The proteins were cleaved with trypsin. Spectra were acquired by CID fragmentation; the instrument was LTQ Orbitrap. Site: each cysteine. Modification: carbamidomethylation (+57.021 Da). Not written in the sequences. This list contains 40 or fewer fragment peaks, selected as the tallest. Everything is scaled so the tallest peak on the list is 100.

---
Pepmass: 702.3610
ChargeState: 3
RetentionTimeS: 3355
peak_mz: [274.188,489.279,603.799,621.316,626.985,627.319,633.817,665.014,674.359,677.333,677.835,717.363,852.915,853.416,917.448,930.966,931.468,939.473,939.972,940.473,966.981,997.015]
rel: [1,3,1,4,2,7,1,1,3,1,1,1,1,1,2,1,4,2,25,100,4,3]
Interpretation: [Carbamyl]-AIPSEVLSNSYNLGQSQVR (less likely, 35%)
Precursor neutral mass: 2104.061 Da
Assignments: y2 (274.188), y4 (489.279), y6 (674.359), y17^2 (939.473), y17-NH3^2 (930.966)